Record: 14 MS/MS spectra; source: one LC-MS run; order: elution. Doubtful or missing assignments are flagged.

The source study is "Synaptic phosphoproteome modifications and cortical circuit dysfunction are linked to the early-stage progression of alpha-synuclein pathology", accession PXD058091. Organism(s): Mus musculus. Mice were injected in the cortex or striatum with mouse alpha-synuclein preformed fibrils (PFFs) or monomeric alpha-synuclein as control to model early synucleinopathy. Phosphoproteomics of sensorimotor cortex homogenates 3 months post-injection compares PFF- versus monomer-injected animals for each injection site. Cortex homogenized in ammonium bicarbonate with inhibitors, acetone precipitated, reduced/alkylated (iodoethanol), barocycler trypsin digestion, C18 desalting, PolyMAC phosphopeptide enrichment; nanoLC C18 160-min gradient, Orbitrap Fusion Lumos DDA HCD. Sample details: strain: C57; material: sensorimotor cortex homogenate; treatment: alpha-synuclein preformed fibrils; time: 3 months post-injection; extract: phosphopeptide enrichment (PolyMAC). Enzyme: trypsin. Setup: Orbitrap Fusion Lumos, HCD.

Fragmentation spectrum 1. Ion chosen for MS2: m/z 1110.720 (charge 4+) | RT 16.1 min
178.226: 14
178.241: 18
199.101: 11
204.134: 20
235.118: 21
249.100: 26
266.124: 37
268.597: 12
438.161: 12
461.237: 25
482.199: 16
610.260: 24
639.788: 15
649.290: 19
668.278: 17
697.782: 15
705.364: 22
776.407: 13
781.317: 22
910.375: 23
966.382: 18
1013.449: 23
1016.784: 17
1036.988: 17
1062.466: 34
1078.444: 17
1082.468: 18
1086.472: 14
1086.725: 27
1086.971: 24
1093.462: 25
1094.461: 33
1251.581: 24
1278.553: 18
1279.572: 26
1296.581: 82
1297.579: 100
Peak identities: 204.134 -> y2+, 461.237 -> y4+, 1062.466 -> y9+, 1296.581 -> y11+, 266.124 -> b2+, 482.199 -> b4+, 610.260 -> b5+, 781.317 -> b7+, 1094.461 -> b10+, 639.788 -> y11-H2O++, 1036.988 -> y19-NH3++, 1251.581 -> y23-NH3++, 249.100 -> b2-NH3+, 235.118 -> int. PH, 1297.579 -> y11+ isotope
Best match: HQSEQGNQGQES[Phospho]DSEAEGEDKAAGSKEHIPHTEQQDQEGK (unlikely); alternatively HQSEQGNQGQESDSEAEGEDKAAGS[Phospho]KEHIPHTEQQDQEGK (unlikely); alternatively HQSEQGNQGQESDS[Phospho]EAEGEDKAAGSKEHIPHTEQQDQEGK (unlikely)
The doubt is over which residue is modified.

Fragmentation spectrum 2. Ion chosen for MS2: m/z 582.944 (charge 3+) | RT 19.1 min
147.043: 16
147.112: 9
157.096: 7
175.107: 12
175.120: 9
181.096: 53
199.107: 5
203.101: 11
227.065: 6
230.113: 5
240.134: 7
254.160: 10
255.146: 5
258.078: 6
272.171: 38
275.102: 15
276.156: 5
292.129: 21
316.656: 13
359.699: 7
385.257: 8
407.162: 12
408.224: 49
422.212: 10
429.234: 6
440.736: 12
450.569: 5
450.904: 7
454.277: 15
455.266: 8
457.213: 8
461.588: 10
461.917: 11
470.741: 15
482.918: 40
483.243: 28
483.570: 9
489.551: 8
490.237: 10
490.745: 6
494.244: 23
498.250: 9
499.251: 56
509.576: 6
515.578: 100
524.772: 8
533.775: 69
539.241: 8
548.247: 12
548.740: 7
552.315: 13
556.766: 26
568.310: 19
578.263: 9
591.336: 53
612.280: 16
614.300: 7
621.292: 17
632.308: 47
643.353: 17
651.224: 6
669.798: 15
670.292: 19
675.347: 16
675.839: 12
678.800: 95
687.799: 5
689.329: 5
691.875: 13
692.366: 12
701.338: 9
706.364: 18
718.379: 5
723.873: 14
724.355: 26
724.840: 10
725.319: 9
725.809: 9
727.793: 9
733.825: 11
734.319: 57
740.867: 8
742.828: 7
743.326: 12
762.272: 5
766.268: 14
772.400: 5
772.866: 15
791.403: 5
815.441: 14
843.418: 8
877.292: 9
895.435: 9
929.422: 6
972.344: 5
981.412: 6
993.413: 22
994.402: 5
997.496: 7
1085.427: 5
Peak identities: 147.112 -> y1+, 632.308 -> y6+, 316.656 -> y6++, 993.413 -> y9+, 772.866 -> y14++, 515.578 -> y14+++, 203.101 -> b2+, 498.250 -> b5+, 568.310 -> y6-CH4SO+, 614.300 -> y6-H2O+, 701.338 -> y7-H3PO4+, 895.435 -> y9-H3PO4+, 675.347 -> y13-H3PO4++, 723.873 -> y14-H3PO4++, 175.107 -> a2+
Best match: TTPPTQKPPS[Phospho]PPM[Oxidation]SGK (probable)
Calculated mass: 1745.8059 Da
Intensity explained: 20%
Bonds covered: 5 of 15

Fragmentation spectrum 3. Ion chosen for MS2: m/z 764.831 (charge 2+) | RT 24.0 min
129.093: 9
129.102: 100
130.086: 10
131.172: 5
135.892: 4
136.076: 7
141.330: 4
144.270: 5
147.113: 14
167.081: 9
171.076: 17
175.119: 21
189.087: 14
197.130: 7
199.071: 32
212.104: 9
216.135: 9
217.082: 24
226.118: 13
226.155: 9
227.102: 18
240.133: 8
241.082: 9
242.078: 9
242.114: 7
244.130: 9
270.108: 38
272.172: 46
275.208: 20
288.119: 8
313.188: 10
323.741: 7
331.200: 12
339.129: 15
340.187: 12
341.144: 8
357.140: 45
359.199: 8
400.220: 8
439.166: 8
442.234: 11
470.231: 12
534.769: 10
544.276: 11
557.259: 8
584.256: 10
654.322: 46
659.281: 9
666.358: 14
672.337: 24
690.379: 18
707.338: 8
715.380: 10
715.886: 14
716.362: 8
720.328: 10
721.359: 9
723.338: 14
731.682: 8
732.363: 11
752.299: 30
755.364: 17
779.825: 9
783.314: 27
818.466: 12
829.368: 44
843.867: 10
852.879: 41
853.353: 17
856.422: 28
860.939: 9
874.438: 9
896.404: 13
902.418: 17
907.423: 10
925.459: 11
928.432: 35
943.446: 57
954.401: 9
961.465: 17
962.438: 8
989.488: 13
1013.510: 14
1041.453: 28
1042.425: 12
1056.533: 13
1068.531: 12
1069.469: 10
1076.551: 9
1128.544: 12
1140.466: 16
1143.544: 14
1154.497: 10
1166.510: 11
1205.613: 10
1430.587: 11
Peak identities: 175.119 -> y1+, 272.172 -> y2+, 439.166 -> y3+, 752.299 -> y6+, 853.353 -> y7+, 954.401 -> y8+, 1154.497 -> y10+, 217.082 -> b2+, 288.119 -> b3+, 961.465 -> b10+, 654.322 -> y6-H3PO4+, 755.364 -> y7-H3PO4+, 1056.533 -> y10-H3PO4+, 1143.544 -> y11-H3PO4+, 199.071 -> b2-H2O+, 270.108 -> b3-H2O+, 357.140 -> b4-H2O+, 470.231 -> b5-H2O+, 557.259 -> b6-H2O+, 856.422 -> b9-H2O+, 943.446 -> b10-H2O+, 189.087 -> a2+
Best match: DTASLSTTPSES[Phospho]PR (probable); alternatively DTASLSTTPS[Phospho]ESPR (unlikely)
The doubt is over which residue is modified.
Calculated mass: 1527.6454 Da
Intensity explained: 34%
Bonds covered: 10 of 13

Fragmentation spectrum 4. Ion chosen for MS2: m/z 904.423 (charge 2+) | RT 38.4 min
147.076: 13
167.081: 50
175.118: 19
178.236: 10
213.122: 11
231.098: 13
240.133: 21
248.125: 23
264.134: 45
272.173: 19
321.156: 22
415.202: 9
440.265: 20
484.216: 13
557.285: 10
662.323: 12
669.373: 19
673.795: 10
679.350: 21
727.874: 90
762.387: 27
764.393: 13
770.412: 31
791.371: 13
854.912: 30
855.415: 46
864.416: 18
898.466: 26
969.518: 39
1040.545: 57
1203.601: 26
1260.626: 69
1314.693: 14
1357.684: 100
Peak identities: 175.118 -> y1+, 272.173 -> y2+, 440.265 -> y4+, 669.373 -> y7+, 770.412 -> y8+, 898.466 -> y9+, 969.518 -> y10+, 1040.545 -> y11+, 1203.601 -> y12+, 1260.626 -> y13+, 1357.684 -> y14+, 679.350 -> y14++, 727.874 -> y15++, 762.387 -> y16-H3PO4++
Best match: SVS[Phospho]PPGYAAQTAASPAPR (probable); alternatively S[Phospho]VSPPGYAAQTAASPAPR (unlikely)
The doubt is over which residue is modified.
Calculated mass: 1806.8302 Da
Intensity explained: 59%
Bonds covered: 12 of 17

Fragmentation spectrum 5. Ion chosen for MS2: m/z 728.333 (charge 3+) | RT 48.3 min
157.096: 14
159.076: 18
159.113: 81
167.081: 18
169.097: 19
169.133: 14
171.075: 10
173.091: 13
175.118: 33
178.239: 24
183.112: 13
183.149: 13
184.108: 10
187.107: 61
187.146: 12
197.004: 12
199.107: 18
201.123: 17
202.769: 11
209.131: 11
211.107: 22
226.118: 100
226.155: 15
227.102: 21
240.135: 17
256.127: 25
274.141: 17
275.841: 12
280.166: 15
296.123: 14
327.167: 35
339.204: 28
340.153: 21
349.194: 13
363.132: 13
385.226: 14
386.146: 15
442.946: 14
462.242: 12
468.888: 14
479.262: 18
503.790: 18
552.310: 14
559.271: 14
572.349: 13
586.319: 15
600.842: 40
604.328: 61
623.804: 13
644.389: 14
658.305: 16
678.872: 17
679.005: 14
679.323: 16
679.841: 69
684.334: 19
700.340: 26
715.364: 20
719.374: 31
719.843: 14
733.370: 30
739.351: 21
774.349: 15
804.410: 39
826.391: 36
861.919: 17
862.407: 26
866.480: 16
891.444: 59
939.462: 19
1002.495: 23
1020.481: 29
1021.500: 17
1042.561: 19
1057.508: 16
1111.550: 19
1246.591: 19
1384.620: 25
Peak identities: 604.328 -> y6+, 733.370 -> y7+, 804.410 -> y8+, 891.444 -> y9+, 1020.481 -> y10+, 1246.591 -> y12+, 623.804 -> y12++, 187.107 -> b2+, 274.141 -> b3+, 586.319 -> y6-H2O+, 715.364 -> y7-H2O+, 658.305 -> y13-H3PO4++, 169.097 -> b2-H2O+, 256.127 -> b3-H2O+, 327.167 -> b4-H2O+, 159.113 -> a2+, 339.204 -> int. PQI
Best match: SVSAPQISS[Phospho]PEESAEGADTIK (probable)
Calculated mass: 2181.9679 Da
Intensity explained: 32%
Bonds covered: 8 of 20

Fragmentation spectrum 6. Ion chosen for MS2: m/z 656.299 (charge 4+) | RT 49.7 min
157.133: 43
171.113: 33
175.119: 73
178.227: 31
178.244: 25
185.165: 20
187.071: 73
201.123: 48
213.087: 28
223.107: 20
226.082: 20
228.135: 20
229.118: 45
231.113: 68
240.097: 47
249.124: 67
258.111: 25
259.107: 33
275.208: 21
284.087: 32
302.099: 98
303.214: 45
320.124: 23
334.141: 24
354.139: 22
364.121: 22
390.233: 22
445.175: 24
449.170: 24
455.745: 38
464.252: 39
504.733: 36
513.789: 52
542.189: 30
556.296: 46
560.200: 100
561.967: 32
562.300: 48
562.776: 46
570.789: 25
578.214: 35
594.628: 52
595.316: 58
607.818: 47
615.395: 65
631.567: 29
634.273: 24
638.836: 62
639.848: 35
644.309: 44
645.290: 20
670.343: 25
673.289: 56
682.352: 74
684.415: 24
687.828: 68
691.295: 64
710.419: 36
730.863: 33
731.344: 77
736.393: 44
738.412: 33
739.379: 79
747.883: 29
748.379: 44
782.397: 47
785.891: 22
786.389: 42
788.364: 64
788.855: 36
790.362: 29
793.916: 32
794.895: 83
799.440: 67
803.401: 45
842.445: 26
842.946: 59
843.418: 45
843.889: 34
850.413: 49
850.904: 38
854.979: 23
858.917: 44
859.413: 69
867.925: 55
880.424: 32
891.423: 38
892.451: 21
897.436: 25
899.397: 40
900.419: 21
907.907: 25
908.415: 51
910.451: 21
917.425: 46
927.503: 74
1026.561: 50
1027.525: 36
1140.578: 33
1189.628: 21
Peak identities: 175.119 -> y1+, 303.214 -> y2+, 615.395 -> y5+, 782.397 -> y6+, 897.436 -> y7+, 562.776 -> y9++, 644.309 -> y10++, 687.828 -> y11++, 731.344 -> y12++, 788.364 -> y13++, 334.141 -> b3+, 578.214 -> b5+, 691.295 -> b6+, 790.362 -> b7+, 684.415 -> y6-H3PO4+, 799.440 -> y7-H3PO4+, 927.503 -> y8-H3PO4+, 464.252 -> y8-H3PO4++, 504.733 -> y8-NH3++, 1026.561 -> y9-H3PO4+, 513.789 -> y9-H3PO4++, 1189.628 -> y10-H3PO4+, 595.316 -> y10-H3PO4++, 638.836 -> y11-H3PO4++, 682.352 -> y12-H3PO4++, 739.379 -> y13-H3PO4++, 803.401 -> y14-H3PO4++, 843.889 -> y14-NH3++, 867.925 -> y15-H3PO4++, 907.907 -> y15-H2O++, 908.415 -> y15-NH3++, 259.107 -> b2-H2O+, 445.175 -> b4-H2O+, 560.200 -> b5-H2O+, 673.289 -> b6-H2O+, 249.124 -> a2+, 187.071 -> int. GE, 201.123 -> int. DL-CO, 228.135 -> int. VQ, 229.118 -> int. DL, 240.097 -> int. EQ-H2O, 258.111 -> int. EQ, 284.087 -> int. GED-H2O, 302.099 -> int. GED, 449.170 -> int. FGED
Best match: EFGEDLVEQNSSYVQDS[Phospho]PSKKR (confident)
Calculated mass: 2621.1647 Da
Intensity explained: 54%
Bonds covered: 14 of 21

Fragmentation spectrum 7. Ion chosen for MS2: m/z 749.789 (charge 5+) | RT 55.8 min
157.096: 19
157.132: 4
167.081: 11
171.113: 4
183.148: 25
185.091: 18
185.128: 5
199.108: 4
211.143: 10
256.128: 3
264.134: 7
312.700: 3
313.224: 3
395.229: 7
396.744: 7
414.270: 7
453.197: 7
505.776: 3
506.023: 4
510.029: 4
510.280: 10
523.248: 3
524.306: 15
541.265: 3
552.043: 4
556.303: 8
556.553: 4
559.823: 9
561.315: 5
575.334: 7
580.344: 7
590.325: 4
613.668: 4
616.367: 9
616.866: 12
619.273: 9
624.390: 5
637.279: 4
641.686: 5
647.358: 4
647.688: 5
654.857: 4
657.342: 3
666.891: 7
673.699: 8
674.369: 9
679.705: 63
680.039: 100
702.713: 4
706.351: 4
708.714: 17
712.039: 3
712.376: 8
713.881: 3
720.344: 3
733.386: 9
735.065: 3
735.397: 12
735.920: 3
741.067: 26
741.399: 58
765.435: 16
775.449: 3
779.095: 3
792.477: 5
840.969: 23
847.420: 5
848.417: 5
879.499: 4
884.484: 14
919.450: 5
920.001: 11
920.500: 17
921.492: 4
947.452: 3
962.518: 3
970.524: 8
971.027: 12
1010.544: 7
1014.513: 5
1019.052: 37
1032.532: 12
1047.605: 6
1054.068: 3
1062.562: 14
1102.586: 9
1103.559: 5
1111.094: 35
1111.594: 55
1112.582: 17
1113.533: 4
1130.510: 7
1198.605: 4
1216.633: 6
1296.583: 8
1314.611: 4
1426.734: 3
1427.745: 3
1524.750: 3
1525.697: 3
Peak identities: 624.390 -> y5+, 312.700 -> y5++, 792.477 -> y7+, 396.744 -> y7++, 1047.605 -> y10+, 524.306 -> y10++, 559.823 -> y11++, 616.367 -> y12++, 666.891 -> y13++, 840.969 -> y16++, 884.484 -> y17++, 920.001 -> y18++, 613.668 -> y18+++, 970.524 -> y19++, 647.358 -> y19+++, 1019.052 -> y20++, 679.705 -> y20+++, 1062.562 -> y21++, 708.714 -> y21+++, 1111.094 -> y22++, 741.067 -> y22+++, 185.128 -> b2+, 313.224 -> b3+, 414.270 -> b4+, 1130.510 -> b10+, 1314.611 -> b12+, 775.449 -> y7-NH3+, 1010.544 -> y20-NH3++, 1102.586 -> y22-NH3++, 580.344 -> b6-H3PO4+, 1032.532 -> b10-H3PO4+, 1216.633 -> b12-H3PO4+, 1296.583 -> b12-H2O+, 657.342 -> b13-H3PO4++, 713.881 -> b14-H3PO4++, 157.132 -> a2+, 157.096 -> int. PS-CO, 167.081 -> int. PS-H2O, 171.113 -> int. TP-CO, 183.148 -> int. PL-CO, 185.091 -> int. PS, 199.108 -> int. TP, 211.143 -> int. PL, 256.128 -> int. ASP, 395.229 -> int. PSPL, 453.197 -> int. PPEE, 541.265 -> int. PSPTAS, 637.279 -> int. PPEEPS, 616.866 -> y12++ isotope, 647.688 -> y19+++ isotope, 680.039 -> y20+++ isotope, 741.399 -> y22+++ isotope, 920.500 -> y18++ isotope, 971.027 -> y19++ isotope, 1111.594 -> y22++ isotope
Best match: IAKTPS[Phospho]PPEEPSPLPSPTASPNHTLAPASPAPVRPR (probable)
Calculated mass: 3743.9036 Da
Intensity explained: 76%
Bonds covered: 18 of 35

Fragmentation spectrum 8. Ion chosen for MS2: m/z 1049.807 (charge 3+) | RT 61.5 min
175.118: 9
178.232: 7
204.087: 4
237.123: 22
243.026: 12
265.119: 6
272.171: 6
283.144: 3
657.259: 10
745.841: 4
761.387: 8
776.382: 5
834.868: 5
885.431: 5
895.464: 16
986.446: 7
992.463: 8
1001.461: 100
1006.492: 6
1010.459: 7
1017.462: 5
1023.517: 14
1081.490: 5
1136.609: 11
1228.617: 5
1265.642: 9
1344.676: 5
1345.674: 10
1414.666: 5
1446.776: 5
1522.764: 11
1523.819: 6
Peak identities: 175.118 -> y1+, 895.464 -> y8+, 1023.517 -> y9+, 1136.609 -> y10+, 1265.642 -> y11+, 1522.764 -> y14+, 265.119 -> b2+, 1006.492 -> y9-NH3+, 1010.459 -> y18-H2O++, 237.123 -> a2+
Best match: TYYS[Phospho]PVYRS[Phospho]PNHGTVELQGSQTALYR (possible); alternatively TYY[Phospho]S[Phospho]PVYRSPNHGTVELQGSQTALYR (unlikely); alternatively TYYS[Phospho]PVY[Phospho]RSPNHGTVELQGSQTALYR (unlikely)
The doubt is over which residue is modified.

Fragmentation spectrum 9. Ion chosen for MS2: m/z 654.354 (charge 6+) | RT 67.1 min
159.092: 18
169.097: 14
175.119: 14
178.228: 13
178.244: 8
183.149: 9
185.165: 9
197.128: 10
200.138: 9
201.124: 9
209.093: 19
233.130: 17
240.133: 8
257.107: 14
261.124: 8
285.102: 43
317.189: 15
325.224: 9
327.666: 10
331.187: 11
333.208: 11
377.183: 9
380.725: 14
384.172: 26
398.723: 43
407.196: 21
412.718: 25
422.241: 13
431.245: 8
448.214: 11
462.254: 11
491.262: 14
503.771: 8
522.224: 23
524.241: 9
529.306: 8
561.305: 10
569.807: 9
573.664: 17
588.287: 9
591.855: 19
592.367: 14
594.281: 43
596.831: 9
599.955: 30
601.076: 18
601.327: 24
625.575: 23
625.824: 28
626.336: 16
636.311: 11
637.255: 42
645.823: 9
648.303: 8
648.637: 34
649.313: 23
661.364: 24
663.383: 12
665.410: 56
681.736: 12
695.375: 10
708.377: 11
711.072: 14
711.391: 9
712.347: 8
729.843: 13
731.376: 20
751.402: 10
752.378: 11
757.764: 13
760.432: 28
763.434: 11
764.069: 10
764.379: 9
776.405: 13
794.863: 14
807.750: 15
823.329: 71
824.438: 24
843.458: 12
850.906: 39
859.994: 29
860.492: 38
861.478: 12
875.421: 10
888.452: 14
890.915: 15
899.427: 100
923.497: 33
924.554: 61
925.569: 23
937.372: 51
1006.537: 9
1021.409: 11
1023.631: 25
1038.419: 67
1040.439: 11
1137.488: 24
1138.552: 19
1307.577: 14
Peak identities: 175.119 -> y1+, 665.410 -> y6+, 333.208 -> y6++, 591.855 -> y11++, 859.994 -> y17++, 573.664 -> y17+++, 681.736 -> y20+++, 763.434 -> y23+++, 209.093 -> b2+, 377.183 -> b4+, 448.214 -> b5+, 561.305 -> b6+, 529.306 -> b11++, 860.492 -> y17++ isotope
Best match: [Gln->pyro-Glu]-QPPAALIKPASS[Phospho]PPSQSASPVKPPSPGTPALHVPAKPPR (likely); alternatively [Gln->pyro-Glu]-QPPAALIKPASSPPSQSAS[Phospho]PVKPPSPGTPALHVPAKPPR (unlikely)
The doubt is over which residue is modified.
Probable co-eluting peptide: YPIEHGIITNWDDMEK, charge 3, m/z 654.31; its peaks: 261.124 -> b2+, 407.196 -> y3+, 522.224 -> y4+, 823.329 -> y6+, 923.497 -> b8+, 937.372 -> y7+, 1038.419 -> y8+

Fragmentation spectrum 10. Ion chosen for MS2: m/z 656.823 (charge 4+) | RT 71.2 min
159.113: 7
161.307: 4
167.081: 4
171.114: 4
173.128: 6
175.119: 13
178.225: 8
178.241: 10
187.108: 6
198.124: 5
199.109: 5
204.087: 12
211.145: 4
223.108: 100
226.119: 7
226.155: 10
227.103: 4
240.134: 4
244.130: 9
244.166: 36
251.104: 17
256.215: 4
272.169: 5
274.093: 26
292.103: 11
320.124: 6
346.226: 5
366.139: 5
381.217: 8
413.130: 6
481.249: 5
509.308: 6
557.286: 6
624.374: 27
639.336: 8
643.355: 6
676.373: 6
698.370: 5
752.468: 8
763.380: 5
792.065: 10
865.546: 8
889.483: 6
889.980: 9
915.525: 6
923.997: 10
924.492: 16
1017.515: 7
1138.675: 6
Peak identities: 244.166 -> y2+, 624.374 -> y6+, 752.468 -> y7+, 865.546 -> y8+, 1138.675 -> y10+, 889.483 -> y16++, 792.065 -> y21+++, 251.104 -> b2+, 226.155 -> y2-H2O+, 509.308 -> y5-H2O+, 923.997 -> y17-H3PO4++, 320.124 -> b3-H2O+, 223.108 -> a2+, 159.113 -> int. SV-CO, 171.114 -> int. GL, 187.108 -> int. SV, 198.124 -> int. PQ-CO, 226.119 -> int. PQ, 244.130 -> int. DK, 381.217 -> int. PPSV, 889.980 -> y16++ isotope, 924.492 -> y17-H3PO4++ isotope
Best match: SYSVDKS[Phospho]PQDEGLC[Carbamidomethyl]LLKPPSVPK (probable); alternatively SYS[Phospho]VDKSPQDEGLC[Carbamidomethyl]LLKPPSVPK (unlikely)
The doubt is over which residue is modified.
Calculated mass: 2623.2605 Da
Intensity explained: 63%
Bonds covered: 7 of 22

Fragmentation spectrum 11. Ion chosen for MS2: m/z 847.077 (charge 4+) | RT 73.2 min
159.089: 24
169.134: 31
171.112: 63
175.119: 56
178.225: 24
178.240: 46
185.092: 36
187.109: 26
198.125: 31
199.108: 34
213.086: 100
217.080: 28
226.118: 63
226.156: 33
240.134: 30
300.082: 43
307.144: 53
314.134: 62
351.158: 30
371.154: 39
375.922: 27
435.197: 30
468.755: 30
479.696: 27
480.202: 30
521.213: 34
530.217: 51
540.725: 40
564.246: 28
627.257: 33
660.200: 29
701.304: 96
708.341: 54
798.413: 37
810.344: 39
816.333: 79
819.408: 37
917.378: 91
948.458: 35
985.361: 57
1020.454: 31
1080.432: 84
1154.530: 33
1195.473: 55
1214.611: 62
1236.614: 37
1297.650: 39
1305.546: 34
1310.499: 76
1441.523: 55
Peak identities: 307.144 -> y2+, 435.197 -> y3+, 564.246 -> y4+, 701.304 -> y5+, 351.158 -> y5++, 816.333 -> y6+, 917.378 -> y7+, 1080.432 -> y8+, 540.725 -> y8++, 1195.473 -> y9+, 1310.499 -> y10+, 1441.523 -> y11+, 199.108 -> b2+, 314.134 -> b3+, 530.217 -> b5+, 985.361 -> y16-NH3++, 521.213 -> b10-H3PO4++, 171.112 -> a2+, 185.092 -> int. PD-CO, 213.086 -> int. PD, 217.080 -> int. DT
Best match: TPDTDFTGHS[Phospho]LFDSDVEMDDYTDHEQC[Carbamidomethyl]K (possible); alternatively TPDTDFTGHSLFDS[Phospho]DVEMDDYTDHEQC[Carbamidomethyl]K (unlikely); alternatively TPDTDFT[Phospho]GHSLFDSDVEMDDYTDHEQC[Carbamidomethyl]K (unlikely); alternatively TPDT[Phospho]DFTGHSLFDSDVEMDDYTDHEQC[Carbamidomethyl]K (unlikely)
The doubt is over which residue is modified.

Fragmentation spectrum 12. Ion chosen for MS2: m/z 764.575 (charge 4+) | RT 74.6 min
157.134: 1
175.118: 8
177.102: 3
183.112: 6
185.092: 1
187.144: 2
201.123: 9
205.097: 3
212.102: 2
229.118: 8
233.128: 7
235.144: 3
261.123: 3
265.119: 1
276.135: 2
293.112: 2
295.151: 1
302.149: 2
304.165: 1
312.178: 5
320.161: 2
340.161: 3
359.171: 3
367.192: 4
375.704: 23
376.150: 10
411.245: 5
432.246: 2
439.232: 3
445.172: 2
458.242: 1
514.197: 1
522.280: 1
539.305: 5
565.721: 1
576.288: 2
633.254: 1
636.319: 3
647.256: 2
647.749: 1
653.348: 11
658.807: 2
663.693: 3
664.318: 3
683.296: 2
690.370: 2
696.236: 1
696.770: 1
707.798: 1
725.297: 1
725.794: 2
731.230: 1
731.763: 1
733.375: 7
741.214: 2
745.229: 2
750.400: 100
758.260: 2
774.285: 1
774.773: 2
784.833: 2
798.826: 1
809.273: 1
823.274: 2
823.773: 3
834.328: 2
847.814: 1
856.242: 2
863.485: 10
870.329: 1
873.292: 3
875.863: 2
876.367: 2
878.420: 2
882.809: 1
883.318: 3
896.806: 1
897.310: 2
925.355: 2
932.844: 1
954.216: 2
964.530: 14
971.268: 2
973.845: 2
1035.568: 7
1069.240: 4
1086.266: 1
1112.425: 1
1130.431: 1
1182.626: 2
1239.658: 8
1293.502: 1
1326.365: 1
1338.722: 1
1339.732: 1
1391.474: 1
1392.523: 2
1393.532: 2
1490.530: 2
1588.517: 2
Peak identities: 175.118 -> y1+, 312.178 -> y2+, 411.245 -> y3+, 539.305 -> y4+, 653.348 -> y5+, 750.400 -> y6+, 375.704 -> y6++, 863.485 -> y7+, 432.246 -> y7++, 964.530 -> y8+, 1035.568 -> y9+, 1182.626 -> y10+, 1239.658 -> y11+, 1338.722 -> y12+, 229.118 -> b2+, 295.151 -> y2-NH3+, 522.280 -> y4-NH3+, 636.319 -> y5-NH3+, 733.375 -> y6-NH3+, 367.192 -> y6-NH3++, 201.123 -> a2+, 177.102 -> int. GF-CO, 205.097 -> int. GF, 212.102 -> int. PN, 233.128 -> int. PY-CO, 261.123 -> int. PY, 265.119 -> int. EY-CO, 276.135 -> int. GFA, 293.112 -> int. EY, 304.165 -> int. VGF, 320.161 -> int. YVG, 340.161 -> int. PNQ, 376.150 -> int. DPY, 439.232 -> int. PNQV, 576.288 -> int. PNQVH, 1339.732 -> y12+ isotope
Best match: LDPYDS[Phospho]S[Phospho]EDDKEYVGFATLPNQVHR (unlikely); alternatively LDPY[Phospho]DSS[Phospho]EDDKEYVGFATLPNQVHR (unlikely); alternatively LDPY[Phospho]DS[Phospho]SEDDKEYVGFATLPNQVHR (unlikely); alternatively LDPYDS[Phospho]SEDDKEY[Phospho]VGFATLPNQVHR (unlikely)
The doubt is over which residue is modified.

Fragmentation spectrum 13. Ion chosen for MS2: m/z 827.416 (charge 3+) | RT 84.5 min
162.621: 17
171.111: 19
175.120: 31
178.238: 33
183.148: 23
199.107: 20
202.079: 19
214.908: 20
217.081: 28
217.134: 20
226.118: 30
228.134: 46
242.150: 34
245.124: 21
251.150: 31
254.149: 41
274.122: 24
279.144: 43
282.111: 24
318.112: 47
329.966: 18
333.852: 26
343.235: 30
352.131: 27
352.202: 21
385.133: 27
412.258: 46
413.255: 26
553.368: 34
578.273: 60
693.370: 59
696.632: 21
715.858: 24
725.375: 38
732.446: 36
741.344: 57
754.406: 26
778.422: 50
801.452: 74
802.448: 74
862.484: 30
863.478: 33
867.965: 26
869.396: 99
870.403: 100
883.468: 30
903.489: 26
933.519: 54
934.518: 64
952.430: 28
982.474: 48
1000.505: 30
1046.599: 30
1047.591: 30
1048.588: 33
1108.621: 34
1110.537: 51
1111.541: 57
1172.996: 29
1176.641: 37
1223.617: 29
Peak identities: 1048.588 -> y9+, 251.150 -> b2+, 741.344 -> b6+, 869.396 -> b7+, 982.474 -> b8+, 1111.541 -> b9+, 245.124 -> y4-H2O++, 870.403 -> b7+ isotope
Best match: HISKC[Carbamidomethyl]DQLESSFTKKPSLC[Carbamidomethyl]SK (probable)
Calculated mass: 2479.2199 Da
Intensity explained: 20%
Bonds covered: 6 of 20

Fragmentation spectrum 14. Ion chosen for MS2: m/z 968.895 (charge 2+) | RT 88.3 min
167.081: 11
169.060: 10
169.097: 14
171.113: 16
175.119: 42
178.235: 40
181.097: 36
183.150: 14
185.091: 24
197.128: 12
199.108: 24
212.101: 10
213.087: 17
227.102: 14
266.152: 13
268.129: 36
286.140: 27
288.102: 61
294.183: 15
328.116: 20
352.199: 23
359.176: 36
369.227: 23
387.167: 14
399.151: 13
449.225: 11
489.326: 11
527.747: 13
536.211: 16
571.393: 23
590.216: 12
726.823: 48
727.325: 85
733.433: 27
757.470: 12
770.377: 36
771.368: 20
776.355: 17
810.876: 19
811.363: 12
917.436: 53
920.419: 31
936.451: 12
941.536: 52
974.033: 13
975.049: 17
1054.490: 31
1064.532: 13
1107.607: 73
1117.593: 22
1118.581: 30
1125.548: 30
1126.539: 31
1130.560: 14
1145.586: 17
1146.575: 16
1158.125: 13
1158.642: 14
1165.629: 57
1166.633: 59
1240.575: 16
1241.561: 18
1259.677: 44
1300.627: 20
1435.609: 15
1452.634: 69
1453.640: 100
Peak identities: 175.119 -> y1+, 770.377 -> y6+, 917.436 -> y7+, 1054.490 -> y8+, 527.747 -> y8++, 1125.548 -> y9+, 1240.575 -> y10+, 1452.634 -> y12+, 726.823 -> y12++, 776.355 -> y13++, 1435.609 -> y12-NH3+, 810.876 -> y14-H2O++, 811.363 -> y14-NH3++, 288.102 -> b3-H3PO4+, 387.167 -> b4-H3PO4+, 328.116 -> int. PDD, 399.151 -> int. PDDA, 536.211 -> int. PDDAH, 1453.640 -> y12+ isotope
Best match: S[Phospho]MSVPDDAHFSMMVFR (possible); alternatively SMS[Phospho]VPDDAHFSMMVFR (possible)
The doubt is over which residue is modified.